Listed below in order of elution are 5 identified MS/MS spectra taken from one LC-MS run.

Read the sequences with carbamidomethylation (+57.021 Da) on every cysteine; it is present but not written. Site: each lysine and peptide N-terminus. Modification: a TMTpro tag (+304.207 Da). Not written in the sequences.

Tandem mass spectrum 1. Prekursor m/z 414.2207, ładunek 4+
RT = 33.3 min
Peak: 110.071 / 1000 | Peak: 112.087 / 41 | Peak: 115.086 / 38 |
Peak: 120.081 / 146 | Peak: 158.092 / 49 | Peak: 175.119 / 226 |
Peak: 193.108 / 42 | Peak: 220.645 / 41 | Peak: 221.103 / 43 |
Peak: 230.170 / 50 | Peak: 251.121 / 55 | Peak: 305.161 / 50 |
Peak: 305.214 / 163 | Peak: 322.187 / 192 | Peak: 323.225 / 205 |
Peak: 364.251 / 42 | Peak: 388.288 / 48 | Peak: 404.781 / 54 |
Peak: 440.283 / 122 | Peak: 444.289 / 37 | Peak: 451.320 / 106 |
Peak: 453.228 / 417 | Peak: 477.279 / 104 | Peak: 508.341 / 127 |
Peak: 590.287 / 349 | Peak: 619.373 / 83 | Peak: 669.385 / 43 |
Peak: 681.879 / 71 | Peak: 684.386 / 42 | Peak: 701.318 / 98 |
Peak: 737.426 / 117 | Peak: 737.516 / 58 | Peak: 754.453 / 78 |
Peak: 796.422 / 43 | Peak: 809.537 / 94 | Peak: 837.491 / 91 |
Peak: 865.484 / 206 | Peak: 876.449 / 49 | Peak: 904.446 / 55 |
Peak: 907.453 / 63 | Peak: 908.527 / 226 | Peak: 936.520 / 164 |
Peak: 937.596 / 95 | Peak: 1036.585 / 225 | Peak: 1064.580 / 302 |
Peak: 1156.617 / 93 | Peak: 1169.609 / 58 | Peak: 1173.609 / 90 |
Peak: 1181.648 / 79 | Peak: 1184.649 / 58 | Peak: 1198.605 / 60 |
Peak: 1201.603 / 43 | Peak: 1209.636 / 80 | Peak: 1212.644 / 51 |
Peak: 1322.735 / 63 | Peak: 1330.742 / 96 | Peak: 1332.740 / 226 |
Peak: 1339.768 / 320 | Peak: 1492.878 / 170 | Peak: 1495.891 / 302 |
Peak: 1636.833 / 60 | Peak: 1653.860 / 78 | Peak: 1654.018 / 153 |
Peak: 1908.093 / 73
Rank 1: RFEQAQHMFR [firm, 99%]
Molecular formula: C67[13C]7H113N21[15N]2O18S
Mass error: +0.4 ppm
Share of listed intensity explained: 51%
Fragment matches: 110.07 (immonium H), 112.09 (immonium R-NH3), 120.08 (immonium F), 158.09 (y1-NH3), 175.12 (y1), 305.16 (y2-NH3), 305.21 (tag ion), 322.19 (y2), 453.23 (y3), 590.29 (y4), 701.32 (y5-NH3), 737.43 (b3), 837.49 (a4), 865.48 (b4), 908.53 (a5), 936.52 (b5), 1036.59 (a6), 1064.58 (b6), 1653.86 (precursor)

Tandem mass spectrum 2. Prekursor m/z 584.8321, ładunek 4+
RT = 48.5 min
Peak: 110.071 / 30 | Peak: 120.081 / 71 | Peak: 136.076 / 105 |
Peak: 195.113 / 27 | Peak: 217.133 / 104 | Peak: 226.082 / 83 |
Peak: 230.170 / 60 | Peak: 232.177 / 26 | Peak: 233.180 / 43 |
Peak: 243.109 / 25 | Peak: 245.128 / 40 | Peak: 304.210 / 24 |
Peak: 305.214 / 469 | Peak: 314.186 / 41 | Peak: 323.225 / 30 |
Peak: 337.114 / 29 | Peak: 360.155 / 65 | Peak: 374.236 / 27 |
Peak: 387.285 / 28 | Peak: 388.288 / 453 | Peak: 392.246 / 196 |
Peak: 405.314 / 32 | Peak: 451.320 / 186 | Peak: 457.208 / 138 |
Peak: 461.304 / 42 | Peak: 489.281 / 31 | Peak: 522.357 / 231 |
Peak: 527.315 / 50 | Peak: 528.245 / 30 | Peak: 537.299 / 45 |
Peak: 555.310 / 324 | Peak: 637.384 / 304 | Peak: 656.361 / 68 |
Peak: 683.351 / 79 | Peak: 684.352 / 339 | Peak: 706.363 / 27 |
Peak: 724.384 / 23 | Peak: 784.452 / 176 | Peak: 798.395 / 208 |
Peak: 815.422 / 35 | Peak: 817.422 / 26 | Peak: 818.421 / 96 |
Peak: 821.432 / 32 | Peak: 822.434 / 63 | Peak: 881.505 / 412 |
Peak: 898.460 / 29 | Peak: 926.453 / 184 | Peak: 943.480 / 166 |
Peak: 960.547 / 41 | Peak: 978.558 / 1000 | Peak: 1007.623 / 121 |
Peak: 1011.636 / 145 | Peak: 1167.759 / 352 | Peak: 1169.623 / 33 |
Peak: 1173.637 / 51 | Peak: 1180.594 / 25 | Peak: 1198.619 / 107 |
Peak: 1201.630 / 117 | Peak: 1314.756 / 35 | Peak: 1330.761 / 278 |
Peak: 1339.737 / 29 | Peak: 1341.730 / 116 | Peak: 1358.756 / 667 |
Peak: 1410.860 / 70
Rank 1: SYENQKPPFDAK [firm, 99%]
Molecular formula: C88[13C]21H169N19[15N]6O30
Mass error: -0.0 ppm
Share of listed intensity explained: 70%
Fragment matches: 120.08 (immonium F), 136.08 (immonium Y), 195.11 (internal-PP), 217.13 (internal-PF-CO), 243.11 (internal-NQ), 245.13 (internal-PF), 305.21 (tag ion), 360.16 (internal-PFD), 392.25 (b1), 451.32 (y1), 457.21 (internal-PPFD), 522.36 (y2), 527.32 (a2), 528.25 (internal-PPFDA), 537.30 (b2-H2O), 555.31 (b2), 637.38 (y3), 656.36 (a3), 684.35 (b3), 784.45 (y4), 798.40 (b4), 881.51 (y5), 898.46 (a5), 926.45 (b5), 960.55 (y6-H2O), 978.56 (y6), 1330.76 (a6), 1341.73 (b6-NH3), 1358.76 (b6), 1410.86 (y7)

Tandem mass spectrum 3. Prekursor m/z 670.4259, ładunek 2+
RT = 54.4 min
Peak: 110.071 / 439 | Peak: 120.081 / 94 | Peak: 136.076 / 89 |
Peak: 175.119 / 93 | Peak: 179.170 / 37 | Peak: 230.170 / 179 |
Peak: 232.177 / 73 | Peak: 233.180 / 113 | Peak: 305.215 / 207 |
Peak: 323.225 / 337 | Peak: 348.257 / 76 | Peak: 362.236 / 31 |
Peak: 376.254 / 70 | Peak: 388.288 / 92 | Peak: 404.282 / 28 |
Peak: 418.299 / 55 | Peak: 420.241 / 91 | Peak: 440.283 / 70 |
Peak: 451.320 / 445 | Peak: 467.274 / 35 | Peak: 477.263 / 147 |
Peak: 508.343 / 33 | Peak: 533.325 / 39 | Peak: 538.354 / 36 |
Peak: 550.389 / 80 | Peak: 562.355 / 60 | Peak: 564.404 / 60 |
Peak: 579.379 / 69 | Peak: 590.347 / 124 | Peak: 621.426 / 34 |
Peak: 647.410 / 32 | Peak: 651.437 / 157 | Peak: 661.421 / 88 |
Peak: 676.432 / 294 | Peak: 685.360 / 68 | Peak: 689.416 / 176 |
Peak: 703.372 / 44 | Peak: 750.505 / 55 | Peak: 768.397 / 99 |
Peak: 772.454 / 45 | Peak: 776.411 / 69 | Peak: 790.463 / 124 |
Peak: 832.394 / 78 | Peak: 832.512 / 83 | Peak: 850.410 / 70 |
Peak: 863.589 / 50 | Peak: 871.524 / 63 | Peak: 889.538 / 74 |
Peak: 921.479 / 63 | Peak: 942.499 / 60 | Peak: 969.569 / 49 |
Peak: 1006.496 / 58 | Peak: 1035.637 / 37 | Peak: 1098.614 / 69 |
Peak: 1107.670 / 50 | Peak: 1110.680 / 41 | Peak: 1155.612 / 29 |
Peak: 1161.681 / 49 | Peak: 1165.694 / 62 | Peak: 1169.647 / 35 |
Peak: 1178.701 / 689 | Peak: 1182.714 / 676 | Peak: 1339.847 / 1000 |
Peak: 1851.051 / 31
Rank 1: GDLVTVK [firm, 99%]
Molecular formula: C48[13C]14H108N10[15N]4O17
Mass error: +0.3 ppm
Share of listed intensity explained: 37%
Fragment matches: 305.22 (tag ion), 362.24 (b1), 451.32 (y1), 477.26 (b2), 550.39 (y2), 562.36 (a3), 590.35 (b3), 651.44 (y3), 661.42 (precursor-H2O 2+), 689.42 (b4), 750.51 (y4), 772.45 (b5-H2O), 790.46 (b5), 863.59 (y5), 871.52 (b6-H2O), 889.54 (b6), 1339.85 (precursor)

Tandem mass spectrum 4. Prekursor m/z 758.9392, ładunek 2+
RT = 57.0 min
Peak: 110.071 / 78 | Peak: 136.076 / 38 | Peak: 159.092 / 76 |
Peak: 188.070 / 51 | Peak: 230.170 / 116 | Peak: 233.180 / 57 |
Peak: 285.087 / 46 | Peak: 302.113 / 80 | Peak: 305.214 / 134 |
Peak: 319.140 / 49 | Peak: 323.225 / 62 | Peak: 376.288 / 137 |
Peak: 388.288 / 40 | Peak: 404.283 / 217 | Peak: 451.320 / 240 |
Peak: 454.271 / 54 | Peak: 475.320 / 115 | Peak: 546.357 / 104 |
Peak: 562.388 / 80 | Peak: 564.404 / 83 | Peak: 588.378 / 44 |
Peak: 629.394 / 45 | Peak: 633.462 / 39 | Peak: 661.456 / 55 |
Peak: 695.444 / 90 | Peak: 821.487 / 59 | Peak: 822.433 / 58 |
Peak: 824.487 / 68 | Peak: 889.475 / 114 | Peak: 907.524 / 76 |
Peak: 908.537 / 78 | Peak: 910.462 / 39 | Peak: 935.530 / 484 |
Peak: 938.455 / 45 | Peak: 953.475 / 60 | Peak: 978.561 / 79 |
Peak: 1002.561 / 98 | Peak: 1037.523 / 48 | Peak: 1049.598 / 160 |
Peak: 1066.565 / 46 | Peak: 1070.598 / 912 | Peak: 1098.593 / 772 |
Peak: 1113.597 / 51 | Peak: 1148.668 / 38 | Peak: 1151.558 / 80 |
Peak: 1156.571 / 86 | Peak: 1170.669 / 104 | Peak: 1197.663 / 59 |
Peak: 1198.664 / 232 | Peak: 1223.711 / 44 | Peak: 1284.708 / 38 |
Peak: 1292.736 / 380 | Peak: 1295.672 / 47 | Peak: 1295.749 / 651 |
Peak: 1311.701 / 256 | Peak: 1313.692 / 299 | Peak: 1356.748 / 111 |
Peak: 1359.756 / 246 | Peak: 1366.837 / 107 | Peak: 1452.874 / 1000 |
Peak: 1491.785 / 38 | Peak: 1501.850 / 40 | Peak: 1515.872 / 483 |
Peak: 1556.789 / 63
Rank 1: VAAM[Oxidation]EMLK [good, 90%]
Molecular formula: C54[13C]14H119N11[15N]4O18S2
Mass error: -0.8 ppm
Share of listed intensity explained: 20%
Fragment matches: 305.21 (tag ion), 376.29 (a1), 404.28 (b1), 451.32 (y1), 475.32 (b2), 546.36 (b3), 564.40 (y2), 629.39 (b4-CH4SO), 695.44 (y3), 822.43 (b5), 824.49 (y4), 889.48 (b6-CH4SO), 907.52 (y5-CH4SO), 953.48 (b6), 978.56 (y6-CH4SO), 1002.56 (b7-CH4SO), 1049.60 (y7-CH4SO), 1066.57 (b7), 1113.60 (y7)

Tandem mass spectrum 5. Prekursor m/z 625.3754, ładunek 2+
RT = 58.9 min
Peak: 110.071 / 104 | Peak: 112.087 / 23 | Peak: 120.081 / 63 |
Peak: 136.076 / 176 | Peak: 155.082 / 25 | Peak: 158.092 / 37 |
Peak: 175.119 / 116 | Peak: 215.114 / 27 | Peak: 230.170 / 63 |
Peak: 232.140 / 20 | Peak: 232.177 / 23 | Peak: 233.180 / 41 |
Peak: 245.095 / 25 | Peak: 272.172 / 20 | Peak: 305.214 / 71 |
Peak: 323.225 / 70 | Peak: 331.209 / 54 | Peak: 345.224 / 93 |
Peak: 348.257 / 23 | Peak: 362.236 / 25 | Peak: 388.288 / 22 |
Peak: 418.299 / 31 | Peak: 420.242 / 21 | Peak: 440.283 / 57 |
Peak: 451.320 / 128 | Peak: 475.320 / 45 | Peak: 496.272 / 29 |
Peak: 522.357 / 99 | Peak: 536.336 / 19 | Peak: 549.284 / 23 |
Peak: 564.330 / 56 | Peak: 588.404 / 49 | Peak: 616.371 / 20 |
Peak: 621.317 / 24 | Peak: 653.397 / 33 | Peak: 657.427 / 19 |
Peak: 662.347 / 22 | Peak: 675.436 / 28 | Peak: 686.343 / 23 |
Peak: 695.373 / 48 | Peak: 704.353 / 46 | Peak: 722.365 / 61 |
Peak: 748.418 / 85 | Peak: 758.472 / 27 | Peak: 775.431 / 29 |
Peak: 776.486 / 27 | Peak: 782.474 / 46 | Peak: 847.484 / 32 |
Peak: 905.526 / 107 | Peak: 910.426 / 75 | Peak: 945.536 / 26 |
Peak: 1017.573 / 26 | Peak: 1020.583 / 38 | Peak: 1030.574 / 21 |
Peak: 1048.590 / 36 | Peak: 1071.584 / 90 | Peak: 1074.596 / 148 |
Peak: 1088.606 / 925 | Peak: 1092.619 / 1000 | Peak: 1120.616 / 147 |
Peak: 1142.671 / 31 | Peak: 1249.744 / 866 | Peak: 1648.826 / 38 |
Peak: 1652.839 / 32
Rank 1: GLLSTEIGR [good, 90%]
Molecular formula: C48[13C]7H97N13[15N]2O17
Mass error: +0.0 ppm
Share of listed intensity explained: 28%
Fragment matches: 112.09 (immonium R-NH3), 158.09 (y1-NH3), 175.12 (y1), 215.11 (y2-NH3), 232.14 (y2), 305.21 (tag ion), 345.22 (y3), 362.24 (b1), 475.32 (b2), 588.40 (b3), 616.37 (precursor-H2O 2+), 657.43 (b4-H2O), 662.35 (y6), 675.44 (b4), 758.47 (b5-H2O), 775.43 (y7), 776.49 (b5), 905.53 (b6), 1249.74 (precursor)

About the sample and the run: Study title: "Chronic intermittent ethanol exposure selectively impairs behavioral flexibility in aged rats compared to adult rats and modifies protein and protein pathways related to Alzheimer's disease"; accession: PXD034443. The sample was prepared from Rattus norvegicus. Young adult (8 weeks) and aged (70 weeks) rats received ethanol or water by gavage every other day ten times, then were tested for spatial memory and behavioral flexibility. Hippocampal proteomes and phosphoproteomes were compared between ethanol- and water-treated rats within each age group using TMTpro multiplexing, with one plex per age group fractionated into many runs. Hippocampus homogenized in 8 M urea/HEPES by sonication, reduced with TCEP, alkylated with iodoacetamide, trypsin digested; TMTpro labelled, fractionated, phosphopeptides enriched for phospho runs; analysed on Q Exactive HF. Experimental condition: material: hippocampus; time: aged (70 weeks old at start); tmt mix: ethanol gavage and water gavage rats; fraction: 6. enzyme=trypsin. Instrument: Q Exactive HF.